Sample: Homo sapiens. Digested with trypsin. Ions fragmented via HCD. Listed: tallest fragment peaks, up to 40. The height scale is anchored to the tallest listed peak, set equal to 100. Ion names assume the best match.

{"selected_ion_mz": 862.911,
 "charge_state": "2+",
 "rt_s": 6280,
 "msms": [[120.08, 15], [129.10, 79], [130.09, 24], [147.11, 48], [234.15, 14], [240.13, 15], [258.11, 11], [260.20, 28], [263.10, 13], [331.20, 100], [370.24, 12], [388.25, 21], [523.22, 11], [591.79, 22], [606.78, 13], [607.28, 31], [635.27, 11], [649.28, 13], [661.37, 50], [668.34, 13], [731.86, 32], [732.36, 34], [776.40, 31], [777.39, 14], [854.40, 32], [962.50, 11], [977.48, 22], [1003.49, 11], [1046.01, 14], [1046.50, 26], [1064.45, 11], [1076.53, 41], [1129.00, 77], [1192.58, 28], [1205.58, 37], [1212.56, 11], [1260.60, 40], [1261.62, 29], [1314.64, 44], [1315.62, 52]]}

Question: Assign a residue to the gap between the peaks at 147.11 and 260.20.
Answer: Observed difference: 113.09. Matching residue: leucine or isoleucine (L/I). Residue mass: 113.08.

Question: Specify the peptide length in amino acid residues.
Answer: Residue count: 14.

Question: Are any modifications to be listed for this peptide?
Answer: Modified: yes (deamidation on N9 and carbamidomethylation on C10).

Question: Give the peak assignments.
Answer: {"y1 +K": 147.11, "y2 +L": 260.20, "y3 +Q": 388.25, "y5 +C[Carbamidomethyl]I": 661.37, "y6 +N[Deamidated]": 776.40, "y8 +VS": 962.50, "y9 +N": 1076.53, "y10 +E": 1205.58, "y12^2 +EK": 731.86, "b2 +FD": 263.10, "b5 +EKE": 649.28, "b9": 1064.45, "y1-H2O": 129.10, "y1-NH3": 130.09, "y3-H2O": 370.24, "p-NH3^2": 854.40, "imm F": 120.08, "y12^2+i": 732.36}

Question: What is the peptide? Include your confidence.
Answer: FDEKENVSN[Deamidated]C[Carbamidomethyl]IQLK
Assignment confidence: 99%
Not ruled out: n/a

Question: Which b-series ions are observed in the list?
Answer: b2, b5 and b9.

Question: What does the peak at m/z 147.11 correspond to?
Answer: Assignment for m/z 147.11: y1, i.e. the last residue (K), charge 1+.

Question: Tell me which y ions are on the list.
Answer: y1, y2, y3, y5, y6, y8, y9, y10 and y12.